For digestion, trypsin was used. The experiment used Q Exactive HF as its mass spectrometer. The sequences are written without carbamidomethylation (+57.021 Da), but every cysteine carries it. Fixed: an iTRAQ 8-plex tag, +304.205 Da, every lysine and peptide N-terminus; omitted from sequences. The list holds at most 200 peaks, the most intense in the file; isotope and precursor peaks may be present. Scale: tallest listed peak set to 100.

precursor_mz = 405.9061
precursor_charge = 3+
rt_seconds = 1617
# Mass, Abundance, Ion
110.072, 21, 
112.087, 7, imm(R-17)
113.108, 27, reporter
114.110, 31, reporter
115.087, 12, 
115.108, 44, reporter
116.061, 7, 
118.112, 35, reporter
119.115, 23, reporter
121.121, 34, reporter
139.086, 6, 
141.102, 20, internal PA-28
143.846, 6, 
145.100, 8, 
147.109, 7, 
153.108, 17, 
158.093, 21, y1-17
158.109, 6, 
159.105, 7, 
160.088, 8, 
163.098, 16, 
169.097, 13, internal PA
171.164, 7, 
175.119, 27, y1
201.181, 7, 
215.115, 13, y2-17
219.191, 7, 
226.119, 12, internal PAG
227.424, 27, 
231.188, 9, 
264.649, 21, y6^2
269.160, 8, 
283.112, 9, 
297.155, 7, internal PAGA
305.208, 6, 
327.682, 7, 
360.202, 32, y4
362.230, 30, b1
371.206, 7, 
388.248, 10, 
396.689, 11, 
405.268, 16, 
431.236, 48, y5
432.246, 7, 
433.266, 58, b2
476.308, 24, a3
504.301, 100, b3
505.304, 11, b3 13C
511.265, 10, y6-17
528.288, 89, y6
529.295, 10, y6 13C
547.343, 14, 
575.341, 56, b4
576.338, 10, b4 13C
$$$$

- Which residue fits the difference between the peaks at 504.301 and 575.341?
  Observed 71.040, residue mass 71.037, matched to alanine (A).

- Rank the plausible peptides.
  GAAALPAGAGR
Confidence in the match: 99%

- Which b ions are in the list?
  b1, b2, b3 and b4.